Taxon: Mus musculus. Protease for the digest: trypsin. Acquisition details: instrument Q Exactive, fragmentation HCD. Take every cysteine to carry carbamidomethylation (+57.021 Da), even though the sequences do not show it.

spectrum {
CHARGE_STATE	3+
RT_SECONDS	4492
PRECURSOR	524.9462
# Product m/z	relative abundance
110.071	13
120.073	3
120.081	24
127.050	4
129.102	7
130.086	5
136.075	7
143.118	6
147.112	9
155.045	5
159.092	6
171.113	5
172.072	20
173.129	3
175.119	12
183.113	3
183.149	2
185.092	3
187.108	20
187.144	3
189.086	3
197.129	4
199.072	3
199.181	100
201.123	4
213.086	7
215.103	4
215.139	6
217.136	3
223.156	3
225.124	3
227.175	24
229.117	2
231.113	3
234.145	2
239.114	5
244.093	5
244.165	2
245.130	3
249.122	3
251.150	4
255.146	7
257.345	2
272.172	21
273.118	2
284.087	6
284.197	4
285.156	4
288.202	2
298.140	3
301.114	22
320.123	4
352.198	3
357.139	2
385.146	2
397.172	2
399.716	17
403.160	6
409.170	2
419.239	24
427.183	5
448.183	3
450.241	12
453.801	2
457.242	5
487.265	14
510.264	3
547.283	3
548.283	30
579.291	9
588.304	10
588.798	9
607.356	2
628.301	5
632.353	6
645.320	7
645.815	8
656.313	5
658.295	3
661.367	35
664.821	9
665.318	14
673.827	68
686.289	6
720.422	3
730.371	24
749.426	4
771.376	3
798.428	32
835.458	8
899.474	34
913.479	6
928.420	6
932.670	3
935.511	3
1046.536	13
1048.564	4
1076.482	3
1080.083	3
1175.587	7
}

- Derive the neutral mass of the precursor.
  It comes to 1571.817 Da, via (m/z − 1.00728) × 3.

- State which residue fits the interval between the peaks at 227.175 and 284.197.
  That is a gap of 57.022, so it matches glycine (G) (residue mass 57.021).

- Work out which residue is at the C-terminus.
  Arginine, written R.

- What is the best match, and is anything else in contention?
  LLGNEFTHLEFPR
Confidence in the match: 0.99

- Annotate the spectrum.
  imm(H): 110.071
imm(F): 120.081
int. LG-28: 143.118
int. LG: 171.113
int. GN: 172.072
y1: 175.119
a2: 199.181
int. HL-28: 223.156
b2: 227.175
int. FT-18: 231.113
int. TH: 239.114
int. NE: 244.093
int. FP: 245.130
int. FT: 249.122
int. HL: 251.150
y2-17: 255.146
y2: 272.172
b3: 284.197
int. LGN: 285.156
int. GNE: 301.114
int. THL: 352.198
y6^2+: 399.716
y3: 419.239
int. GNEF: 448.183
y7^2+: 450.241
y4: 548.283
y9-18^2+: 579.291
y10^2+: 645.320
y5: 661.367
y11-18^2+: 664.821
y11-17^2+: 665.318
y11^2+: 673.827
y12^2+: 730.371
y6: 798.428
y7: 899.474
y8: 1046.536
y9: 1175.587

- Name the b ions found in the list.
  b2 and b3.

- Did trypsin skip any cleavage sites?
  No site was missed.

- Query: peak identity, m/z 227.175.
  m/z 227.175 is due to b2, that is, the first 2 residues (LL), charge 1+.